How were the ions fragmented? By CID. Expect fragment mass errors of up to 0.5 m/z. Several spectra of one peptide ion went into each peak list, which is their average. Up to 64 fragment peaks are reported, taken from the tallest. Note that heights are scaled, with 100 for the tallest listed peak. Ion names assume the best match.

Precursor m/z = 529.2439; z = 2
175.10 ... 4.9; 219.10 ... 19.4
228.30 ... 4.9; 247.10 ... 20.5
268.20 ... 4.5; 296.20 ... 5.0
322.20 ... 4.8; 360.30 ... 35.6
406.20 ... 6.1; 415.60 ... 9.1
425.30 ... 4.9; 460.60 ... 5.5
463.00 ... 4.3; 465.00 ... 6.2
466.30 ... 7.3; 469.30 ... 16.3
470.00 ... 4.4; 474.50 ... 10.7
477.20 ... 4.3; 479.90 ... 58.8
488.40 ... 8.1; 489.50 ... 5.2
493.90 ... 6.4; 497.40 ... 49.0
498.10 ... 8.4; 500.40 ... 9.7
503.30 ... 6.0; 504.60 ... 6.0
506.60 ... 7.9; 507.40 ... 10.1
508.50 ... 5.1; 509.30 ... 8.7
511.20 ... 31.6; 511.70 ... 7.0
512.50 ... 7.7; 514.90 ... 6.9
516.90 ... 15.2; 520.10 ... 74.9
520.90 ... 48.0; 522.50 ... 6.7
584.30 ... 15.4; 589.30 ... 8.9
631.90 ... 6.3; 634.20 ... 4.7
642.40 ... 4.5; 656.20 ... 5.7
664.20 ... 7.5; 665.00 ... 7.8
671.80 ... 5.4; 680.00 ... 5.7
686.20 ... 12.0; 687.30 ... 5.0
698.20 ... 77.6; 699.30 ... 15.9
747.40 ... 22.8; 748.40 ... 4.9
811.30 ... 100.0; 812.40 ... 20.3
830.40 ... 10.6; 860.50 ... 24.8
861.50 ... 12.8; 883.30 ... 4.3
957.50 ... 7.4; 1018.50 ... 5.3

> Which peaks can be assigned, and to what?
y6+ 811.30
y5+ 698.20
precursor-H2O++ 520.10
b3+ 360.30
b2+ 247.10
y6+ iso1 812.40
a2+ 219.10
y3+ 469.30
y5+ iso1 699.30
y4+ 584.30
b4+ 474.50
b5+ 589.30
y6++ 406.20
y1+ 175.10
y2+ 322.20
b7+ 883.30

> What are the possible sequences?
M(+15.99)VLNDFM(+15.99)R (0.99)

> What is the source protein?
Nucleolar GTP-binding protein 2 (nog2, O14236), residues 447 to 454.